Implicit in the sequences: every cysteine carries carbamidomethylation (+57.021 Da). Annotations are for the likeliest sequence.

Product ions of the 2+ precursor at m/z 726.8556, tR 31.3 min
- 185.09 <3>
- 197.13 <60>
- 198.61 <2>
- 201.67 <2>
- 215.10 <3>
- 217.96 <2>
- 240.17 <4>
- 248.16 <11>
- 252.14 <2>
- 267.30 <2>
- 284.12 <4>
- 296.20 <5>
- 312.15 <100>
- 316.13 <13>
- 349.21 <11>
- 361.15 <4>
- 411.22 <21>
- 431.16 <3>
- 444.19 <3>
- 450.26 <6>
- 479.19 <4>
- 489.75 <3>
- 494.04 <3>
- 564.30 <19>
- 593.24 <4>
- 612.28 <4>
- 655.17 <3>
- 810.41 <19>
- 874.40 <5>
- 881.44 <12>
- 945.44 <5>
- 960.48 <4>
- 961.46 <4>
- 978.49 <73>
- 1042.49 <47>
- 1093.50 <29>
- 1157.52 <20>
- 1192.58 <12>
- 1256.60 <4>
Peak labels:
ion	m/z
y2 +TK	248.16
y3 +T	349.21
y4 +T	450.26
y5 +N	564.30
y7 +M(ox)Y	874.40
y8 +A	945.44
y9 +P	1042.49
y10 +D	1157.52
b2 +VP	197.13
b3 +V	296.20
b4 +D	411.22
y7-CH4SO	810.41
y8-CH4SO	881.44
y9-CH4SO	978.49
y11-CH4SO	1192.58
int DPA	284.12
int PVD	312.15
int PAM(ox)	316.13
int DPAM(ox)	431.16
int PAM(ox)Y	479.19
int PAM(ox)YN	593.24
Best match: VPVDPAM(ox)YNTTTK (99%)
Modified residues: oxidation on M7; Formula: C63H101N15O22S; Monoisotopic mass: 1451.6966 Da; Intensity explained: 85%; Bond coverage: 9 of 12; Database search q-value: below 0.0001; Species: Leishmania mexicana; Order not fixed by the main ion series: V1-P2, M7-Y8, T12-K13

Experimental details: The sample was prepared from Leishmania mexicana MHOM/GT/2001/U1103. Conditions of this sample: strain: MHOM/GT/2001/U1103 Cas9 T7; material: flagellar skeletons (axonemes) of promastigotes; genotype: parental (Cas9 T7); extract: detergent- and salt-insoluble flagellar skeleton fraction. Proteins were proteolysed with trypsin. Setup: Q Exactive, HCD.